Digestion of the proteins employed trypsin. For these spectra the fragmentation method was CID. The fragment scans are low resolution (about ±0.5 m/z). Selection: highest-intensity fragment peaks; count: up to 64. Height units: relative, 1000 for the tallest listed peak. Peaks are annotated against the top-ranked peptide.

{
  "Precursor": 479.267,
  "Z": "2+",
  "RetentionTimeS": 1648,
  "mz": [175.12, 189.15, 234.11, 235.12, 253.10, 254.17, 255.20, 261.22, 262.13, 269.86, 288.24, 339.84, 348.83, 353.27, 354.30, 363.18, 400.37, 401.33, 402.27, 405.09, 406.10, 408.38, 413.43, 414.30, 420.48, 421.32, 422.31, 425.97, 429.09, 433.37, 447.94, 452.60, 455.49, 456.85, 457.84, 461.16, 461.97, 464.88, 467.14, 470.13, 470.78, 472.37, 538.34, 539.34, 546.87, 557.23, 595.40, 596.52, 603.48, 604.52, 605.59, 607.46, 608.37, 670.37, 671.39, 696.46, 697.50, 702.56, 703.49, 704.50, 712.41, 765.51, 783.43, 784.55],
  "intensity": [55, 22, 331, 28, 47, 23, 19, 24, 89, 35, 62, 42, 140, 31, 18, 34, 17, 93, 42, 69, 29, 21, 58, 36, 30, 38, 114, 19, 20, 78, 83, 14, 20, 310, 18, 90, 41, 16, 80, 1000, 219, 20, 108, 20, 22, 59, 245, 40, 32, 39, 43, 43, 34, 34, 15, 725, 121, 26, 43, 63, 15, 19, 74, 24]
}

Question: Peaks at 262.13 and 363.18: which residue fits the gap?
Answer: Gap 101.05: threonine (T), residue mass 101.05.

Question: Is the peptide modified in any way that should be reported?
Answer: Yes: carbamidomethylation on the N-terminus.

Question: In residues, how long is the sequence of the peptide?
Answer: 8 amino acid residues.

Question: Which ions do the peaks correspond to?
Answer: y1 +R 175.12; y2 +I 288.24; y3 +I 401.33; y4 +H 538.34; y5 +G 595.40; y6 +T 696.46; y6++ 348.83; y7++ +F 422.31; b2 +(+57.02)-GF 262.13; b3 +T 363.18; b5 +GH 557.23; b6 +I 670.37; b7 +I 783.43; a2 234.11; precursor-H2O++ 470.13; y5 isotope 596.52; b6 isotope 671.39; y6 isotope 697.50; b7 isotope 784.55

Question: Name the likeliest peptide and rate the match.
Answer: (+57.02)-GFTGHIIR - 0.85

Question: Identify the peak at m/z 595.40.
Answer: m/z 595.40 represents y5, namely the last 5 residues (GHIIR), charge 1+.

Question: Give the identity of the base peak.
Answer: m/z 470.13 is labelled precursor-H2O++, which refers to the whole peptide after loss of water.